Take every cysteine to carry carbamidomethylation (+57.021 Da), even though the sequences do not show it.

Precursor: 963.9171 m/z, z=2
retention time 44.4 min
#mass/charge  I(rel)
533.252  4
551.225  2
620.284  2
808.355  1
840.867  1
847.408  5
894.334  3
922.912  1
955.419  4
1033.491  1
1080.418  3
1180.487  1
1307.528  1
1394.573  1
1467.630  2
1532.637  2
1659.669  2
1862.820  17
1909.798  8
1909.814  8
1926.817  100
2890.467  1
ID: FTFHSQVWNNDNDM[Oxidation]R
Confidence: high
Modified residues: oxidation on M14 | Elemental formula: C83H115N25O27S | Precursor mass error: +4.2 ppm | Share of listed intensity explained: 72% | Bonds covered: 5 of 14 | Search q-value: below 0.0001 | Residues whose order the peaks leave open: F1-H4, Q6-V7, N9-D11, N12-R15
Explained peaks:
533.25 → b(4)
551.23 → y(4)
620.28 → b(5)
847.41 → b(7)
894.33 → y(7)
1033.49 → b(8)
1080.42 → y(8)
1394.57 → y(11)
1467.63 → y(12)-CH4SO
1926.82 → p

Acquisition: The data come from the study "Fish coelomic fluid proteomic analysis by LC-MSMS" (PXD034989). Proteins were digested with trypsin. The spectra were recorded on timsTOF Pro.